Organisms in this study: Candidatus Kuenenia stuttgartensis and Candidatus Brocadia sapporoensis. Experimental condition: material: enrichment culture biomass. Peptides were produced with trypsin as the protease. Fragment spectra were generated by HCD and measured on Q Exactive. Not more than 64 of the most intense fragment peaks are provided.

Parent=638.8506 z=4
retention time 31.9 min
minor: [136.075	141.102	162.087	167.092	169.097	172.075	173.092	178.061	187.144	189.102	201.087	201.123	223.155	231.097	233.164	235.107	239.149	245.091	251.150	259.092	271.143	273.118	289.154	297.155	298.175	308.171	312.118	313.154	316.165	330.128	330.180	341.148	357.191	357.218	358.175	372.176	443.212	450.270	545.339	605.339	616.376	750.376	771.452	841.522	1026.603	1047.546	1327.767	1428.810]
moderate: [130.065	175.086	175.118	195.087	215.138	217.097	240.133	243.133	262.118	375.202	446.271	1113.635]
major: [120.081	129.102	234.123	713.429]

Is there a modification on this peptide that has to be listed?
No, nothing to report.

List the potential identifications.
NFLEEAIGHLTTISGQKPAVTVAR [99%]

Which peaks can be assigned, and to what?
- 120.08: imm(F)
- 141.10: internal PA-CO
- 167.09: internal GH-CO
- 169.10: internal PA
- 173.09: internal EA-CO
- 175.12: y(1)
- 187.14: internal LT-CO
- 195.09: internal GH
- 201.09: internal EA
- 201.12: internal IS
- 215.14: internal LT
- 223.16: internal HL-CO
- 231.10: internal EE-CO
- 234.12: a(2)
- 243.13: internal LE
- 245.09: b(2)-NH3
- 251.15: internal HL
- 259.09: internal EE
- 262.12: b(2)
- 273.12: internal SGQ
- 308.17: internal IGH
- 312.12: internal EEA-H2O
- 330.13: internal EEA
- 357.19: b(3)-H2O
- 357.22: y(7)²⁺
- 358.18: b(3)-NH3
- 372.18: internal LEE
- 375.20: b(3)
- 443.21: internal LEEA
- 446.27: y(4)
- 545.34: y(5)
- 616.38: y(6)
- 713.43: y(7)
- 771.45: y(15)²⁺
- 841.52: y(8)
- 1026.60: y(10)
- 1113.64: y(11)
- 1327.77: y(13)
- 1428.81: y(14)

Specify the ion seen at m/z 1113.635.
Ion: y(11). m/z: 1113.635. Corresponds to the last 11 residues (SGQKPAVTVAR), charge 1+.